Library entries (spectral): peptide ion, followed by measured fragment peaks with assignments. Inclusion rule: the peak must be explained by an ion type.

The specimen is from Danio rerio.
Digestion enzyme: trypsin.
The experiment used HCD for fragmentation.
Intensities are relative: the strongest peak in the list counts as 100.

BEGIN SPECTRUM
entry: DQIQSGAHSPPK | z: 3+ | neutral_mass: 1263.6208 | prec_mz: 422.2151
147.1131 (27.6)(y(1)) 216.0987 (15.9)(a(2)) 226.0829 (18.1)(b(2)-H2O) 227.0670 (37.4)(b(2)-NH3) 242.1509 (15.2)(int QI) 244.0935 (91.0)(b(2)) 244.1663 (44.1)(y(2)) 266.1256 (64.1)(int GAH)
283.1589 (12.6)(y(5)^2) 341.2191 (100.0)(y(3)) 347.1885 (16.4)(y(7)^2) 353.1581 (12.2)(int SGAH) 390.7050 (36.2)(y(8)^2) 428.2502 (33.8)(y(4)) 445.7285 (45.1)(y(9)-H2O^2) 446.2214 (89.0)(y(9)-NH3^2)
565.3115 (11.6)(y(5)) 693.3686 (18.9)(y(7)) 762.3865 (10.2)(y(8)-H2O) 780.4026 (67.4)(y(8)) 891.4327 (16.9)(y(9)-NH3)
END SPECTRUM
Posterior probability: 99%

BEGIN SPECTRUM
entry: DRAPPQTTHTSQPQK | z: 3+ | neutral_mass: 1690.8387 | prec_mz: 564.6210
220.6170 (29.2)(b(4)^2) 226.1194 (57.9)(int PQ) 239.1148 (21.2)(int TH) 255.1095 (23.1)(b(2)-NH3) 343.1728 (71.4)(b(3)) 372.2241 (66.2)(y(3)) 440.2267 (32.4)(b(4)) 502.7491 (25.0)(b(9)^2)
553.2750 (47.3)(b(10)^2) 587.3146 (24.7)(y(5)) 587.7857 (39.7)(b(11)-H2O^2) 596.7918 (30.8)(b(11)^2) 651.8159 (81.9)(b(12)-H2O^2) 660.8204 (100.0)(b(12)^2) 665.3386 (49.1)(b(6)) 688.3634 (50.5)(y(6))
825.4247 (33.4)(y(7)) 839.4392 (24.0)(a(8)) 867.4351 (35.3)(b(8))
END SPECTRUM
Posterior probability: 99%

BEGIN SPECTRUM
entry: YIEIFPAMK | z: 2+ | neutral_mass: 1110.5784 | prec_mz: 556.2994
120.0810 (48.7)(Imm-F) 129.1025 (29.1)(y(1)-H2O) 130.0866 (23.3)(y(1)-NH3) 136.0760 (100.0)(Imm-Y) 147.1131 (36.7)(y(1)) 169.0975 (9.1)(int PA) 215.1395 (16.1)(int IE-CO) 243.1347 (11.3)(int IE)
249.1603 (60.0)(a(2)) 277.1553 (10.8)(b(2)) 278.1538 (8.9)(y(2)) 446.2440 (45.2)(y(4)) 593.3132 (14.7)(y(5)) 706.3965 (7.4)(y(6)) 835.4408 (28.0)(y(7))
END SPECTRUM
Posterior probability: 99%

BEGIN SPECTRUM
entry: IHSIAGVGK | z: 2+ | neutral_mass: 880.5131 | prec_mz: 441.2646
110.0716 (66.0)(Imm-H) 129.1026 (59.0)(y(1)-H2O) 130.0867 (22.2)(y(1)-NH3) 147.1132 (36.8)(y(1)) 173.1288 (15.0)(int SI-CO) 186.1243 (13.5)(y(2)-H2O) 201.1238 (7.4)(int SI) 204.1348 (50.3)(y(2))
223.1557 (23.7)(a(2)) 225.0988 (13.1)(int HS) 251.1509 (72.8)(b(2)) 303.2029 (7.7)(y(3)) 320.1731 (7.1)(b(3)-H2O) 329.1829 (16.6)(int SIAG) 338.1832 (13.9)(b(3)) 360.2251 (19.1)(y(4))
375.7172 (37.4)(y(8)-H2O^2) 384.7227 (100.0)(y(8)^2) 431.2620 (21.9)(y(5)) 432.2598 (13.9)(prec-H2O^2) 544.3461 (16.0)(y(6)) 579.3267 (6.2)(b(6)) 631.3785 (86.6)(y(7)) 768.4391 (6.3)(y(8))
END SPECTRUM
Posterior probability: 99%